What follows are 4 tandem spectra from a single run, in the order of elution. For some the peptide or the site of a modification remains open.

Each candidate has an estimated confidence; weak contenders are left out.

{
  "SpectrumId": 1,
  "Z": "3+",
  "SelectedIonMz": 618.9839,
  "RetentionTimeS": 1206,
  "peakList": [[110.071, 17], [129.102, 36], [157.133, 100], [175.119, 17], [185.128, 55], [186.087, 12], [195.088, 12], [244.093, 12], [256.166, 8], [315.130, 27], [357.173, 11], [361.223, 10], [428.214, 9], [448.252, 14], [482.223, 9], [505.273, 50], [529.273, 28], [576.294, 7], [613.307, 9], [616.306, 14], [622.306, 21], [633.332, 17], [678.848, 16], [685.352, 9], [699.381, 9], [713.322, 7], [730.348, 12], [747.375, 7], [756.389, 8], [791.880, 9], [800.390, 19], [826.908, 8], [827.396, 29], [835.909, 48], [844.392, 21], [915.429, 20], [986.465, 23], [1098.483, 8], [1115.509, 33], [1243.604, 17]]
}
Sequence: ALANEIKEAANN(-nh3)QGSSVR
Est. probability: 55%
Lower-ranked matches: ALANEIKEAAN(-nh3)NQGSSVR (confidence 20%)
Matched peaks (top candidate):
- a2, 157.133
- y1, 175.119
- b2, 185.128
- internal AN, 186.087
- internal NE, 244.093
- b3, 256.166
- internal ANE, 315.130
- y3, 361.223
- internal LANE, 428.214
- y4, 448.252
- b5-NH3, 482.223
- y5, 505.273
- prec-NH3^3, 613.307
- y6-NH3, 616.306
- y12^2, 622.306
- y6, 633.332
- y13^2, 678.848
- y7-NH3, 713.322
- y7, 730.348
- y15-NH3^2, 791.880
- y15^2, 800.390
- y16-H2O^2, 826.908
- y16-NH3^2, 827.396
- y16^2, 835.909
- y8, 844.392
- y9, 915.429
- y10, 986.465
- y11-NH3, 1098.483
- y11, 1115.509
- y12, 1243.604

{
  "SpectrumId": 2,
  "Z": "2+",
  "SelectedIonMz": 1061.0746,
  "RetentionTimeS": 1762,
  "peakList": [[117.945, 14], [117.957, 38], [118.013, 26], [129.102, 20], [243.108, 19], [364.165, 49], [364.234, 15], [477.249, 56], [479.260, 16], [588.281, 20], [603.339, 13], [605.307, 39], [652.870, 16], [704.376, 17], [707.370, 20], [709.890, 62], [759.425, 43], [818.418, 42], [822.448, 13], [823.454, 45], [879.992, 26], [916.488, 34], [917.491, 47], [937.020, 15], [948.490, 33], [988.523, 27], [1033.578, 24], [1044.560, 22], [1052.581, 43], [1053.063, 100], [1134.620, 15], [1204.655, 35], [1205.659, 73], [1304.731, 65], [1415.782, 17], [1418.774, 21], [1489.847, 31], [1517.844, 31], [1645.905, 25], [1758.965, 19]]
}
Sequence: GGQLFEGKVPVFDTVAEAKK as its M+1 isotope
Est. probability: 35%
Matched peaks:
- y1-H2O, 129.102
- b3, 243.108
- b9, 916.488
- b9 M+1, 917.491
- y11, 1204.655
- y11 M+1, 1205.659

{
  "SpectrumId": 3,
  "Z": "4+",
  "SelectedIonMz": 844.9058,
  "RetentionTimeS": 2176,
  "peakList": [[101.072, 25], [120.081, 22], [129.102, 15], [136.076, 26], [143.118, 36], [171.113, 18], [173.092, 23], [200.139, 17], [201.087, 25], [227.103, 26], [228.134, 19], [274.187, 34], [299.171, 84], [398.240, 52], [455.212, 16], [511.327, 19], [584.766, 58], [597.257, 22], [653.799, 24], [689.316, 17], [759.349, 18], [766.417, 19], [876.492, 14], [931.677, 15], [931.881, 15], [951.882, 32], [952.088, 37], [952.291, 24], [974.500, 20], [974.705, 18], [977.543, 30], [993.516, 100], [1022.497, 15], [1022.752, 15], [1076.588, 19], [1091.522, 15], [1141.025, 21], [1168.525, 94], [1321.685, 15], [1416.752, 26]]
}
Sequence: GIQVLPEVEMPGHNMALAASYPEFC(pam)CNTKR
Est. probability: 35%
Matched peaks:
- Q immonium, 101.072
- F immonium, 120.081
- Y immonium, 136.076
- a2, 143.118
- b2, 171.113
- b3, 299.171
- b4, 398.240
- internal PEVE, 455.212
- b5, 511.327
- y9^2, 584.766
- y20^2, 1141.025
- y9, 1168.525

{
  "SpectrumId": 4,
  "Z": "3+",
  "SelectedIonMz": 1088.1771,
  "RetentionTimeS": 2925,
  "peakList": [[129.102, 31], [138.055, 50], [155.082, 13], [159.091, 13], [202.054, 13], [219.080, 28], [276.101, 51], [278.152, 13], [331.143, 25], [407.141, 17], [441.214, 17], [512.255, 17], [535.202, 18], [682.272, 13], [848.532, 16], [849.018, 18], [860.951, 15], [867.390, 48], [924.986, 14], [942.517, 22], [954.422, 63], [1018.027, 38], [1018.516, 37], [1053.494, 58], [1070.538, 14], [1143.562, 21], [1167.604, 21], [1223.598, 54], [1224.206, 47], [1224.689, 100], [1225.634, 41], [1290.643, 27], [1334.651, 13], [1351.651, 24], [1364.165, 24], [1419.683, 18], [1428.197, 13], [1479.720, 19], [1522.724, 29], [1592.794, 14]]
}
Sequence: AM(ox)GMQFMDDAIWQKLQQGIVSPEEAYMK as its M+1 isotope
Est. probability: 85%
Lower-ranked matches: SMGMQFMDDAIWQKLQQGIVSPEEAYMK as its M+1 isotope (confidence 10%)
Matched peaks (top candidate):
- y1-H2O, 129.102
- b2-CH4SO, 155.082
- W immonium, 159.091
- b2, 219.080
- b3, 276.101
- y2, 278.152
- b4, 407.141
- y3, 441.214
- y4, 512.255
- b5, 535.202
- b6, 682.272
- y15^2, 860.951
- y7, 867.390
- y16^2, 924.986
- y8, 954.422
- y17^2, 1018.027
- y9, 1053.494
- y20^2, 1167.604
- y11, 1223.598
- y22^2, 1290.643
- y12-NH3, 1334.651
- y12, 1351.651
- y23^2, 1364.165
- y24-NH3^2, 1419.683
- y24^2, 1428.197
- y13, 1479.720
- y14, 1592.794

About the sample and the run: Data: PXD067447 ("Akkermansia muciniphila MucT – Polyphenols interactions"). This one is from Akkermansia muciniphila ATCC BAA-835. Sample details: strain: MucT (ATCC BAA-835); material: cells; medium: basal medium; treatment: vehicle control; time: 21 h. The enzyme used for digestion was trypsin. Run on Orbitrap Exploris 480, fragmented with HCD.